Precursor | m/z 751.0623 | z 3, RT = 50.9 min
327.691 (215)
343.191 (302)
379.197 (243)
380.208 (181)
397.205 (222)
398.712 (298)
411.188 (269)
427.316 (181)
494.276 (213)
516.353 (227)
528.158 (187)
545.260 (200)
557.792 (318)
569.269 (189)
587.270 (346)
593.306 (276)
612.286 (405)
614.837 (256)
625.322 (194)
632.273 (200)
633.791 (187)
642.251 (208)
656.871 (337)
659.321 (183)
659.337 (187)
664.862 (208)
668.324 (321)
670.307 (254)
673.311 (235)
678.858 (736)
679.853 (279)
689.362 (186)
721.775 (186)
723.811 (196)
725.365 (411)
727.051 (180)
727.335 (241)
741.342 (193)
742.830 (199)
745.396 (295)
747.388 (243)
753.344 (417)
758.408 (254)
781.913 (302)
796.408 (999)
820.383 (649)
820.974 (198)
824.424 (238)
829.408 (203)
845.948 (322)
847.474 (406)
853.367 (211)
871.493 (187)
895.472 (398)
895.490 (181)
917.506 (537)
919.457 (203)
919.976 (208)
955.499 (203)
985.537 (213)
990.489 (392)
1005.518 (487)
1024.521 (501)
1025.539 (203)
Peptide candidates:
- KK(cam)LESDINELEVALDHANR (35%)
- K(cam)KLESDINELEVALDHANR (30%)
Matched peaks (best match): {"398.712": "y7(2+)", "557.792": "b9(2+)", "612.286": "y5", "625.322": "y11-17(2+)", "678.858": "b11(2+)", "725.365": "y6", "745.396": "precursor-17(3+)", "747.388": "y13(2+)", "758.408": "b6", "796.408": "y7", "871.493": "b7", "895.472": "y8", "985.537": "b8", "1024.521": "y9"}

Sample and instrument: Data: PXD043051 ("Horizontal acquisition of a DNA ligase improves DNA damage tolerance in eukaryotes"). Organism(s): Adineta vaga. The sample: material: whole animal soluble protein extract. The protein sample was treated with trypsin for digestion. What were the spectra measured on? timsTOF Pro.